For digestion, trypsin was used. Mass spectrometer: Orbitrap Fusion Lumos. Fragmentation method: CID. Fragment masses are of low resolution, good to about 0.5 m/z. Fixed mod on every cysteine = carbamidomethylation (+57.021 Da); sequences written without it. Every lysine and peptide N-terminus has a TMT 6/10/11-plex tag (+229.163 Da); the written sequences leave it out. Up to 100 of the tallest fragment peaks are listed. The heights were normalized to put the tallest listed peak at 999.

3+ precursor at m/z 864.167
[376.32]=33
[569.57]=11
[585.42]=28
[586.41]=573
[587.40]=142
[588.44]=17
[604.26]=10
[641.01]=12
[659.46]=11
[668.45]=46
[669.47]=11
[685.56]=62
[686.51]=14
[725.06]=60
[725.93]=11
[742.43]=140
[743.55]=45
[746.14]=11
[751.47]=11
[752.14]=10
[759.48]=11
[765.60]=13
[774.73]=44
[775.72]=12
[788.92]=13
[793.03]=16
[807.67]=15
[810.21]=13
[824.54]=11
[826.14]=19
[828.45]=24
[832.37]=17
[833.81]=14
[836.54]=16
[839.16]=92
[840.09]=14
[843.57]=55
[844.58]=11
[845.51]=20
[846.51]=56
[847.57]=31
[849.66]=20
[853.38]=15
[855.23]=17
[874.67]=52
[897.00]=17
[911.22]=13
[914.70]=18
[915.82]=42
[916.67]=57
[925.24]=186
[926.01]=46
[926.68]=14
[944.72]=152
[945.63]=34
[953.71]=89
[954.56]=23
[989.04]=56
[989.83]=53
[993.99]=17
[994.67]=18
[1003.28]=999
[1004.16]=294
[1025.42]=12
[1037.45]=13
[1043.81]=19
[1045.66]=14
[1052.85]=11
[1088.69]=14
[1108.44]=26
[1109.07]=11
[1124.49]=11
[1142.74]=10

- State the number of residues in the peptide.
  It contains 20 residues.

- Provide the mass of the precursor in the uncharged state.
  It comes to 2589.479 Da, via (m/z − 1.00728) × 3.

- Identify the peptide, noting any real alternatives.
  1) ADLVHQELAEIVEATGVPIK [99%]

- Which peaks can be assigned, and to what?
  y1 = 376.32, y3 = 586.41, y4 = 685.56, y5 = 742.43, y6 = 843.57, b11++ = 725.06, b12++ = 774.73, b13++ = 839.16, b14++ = 874.67, b15++ = 925.24, b16++ = 953.71, b17++ = 1003.28, b16-H2O++ = 944.72, y3 isotope = 587.40, y4 isotope = 686.51, y5 isotope = 743.55, y6 isotope = 844.58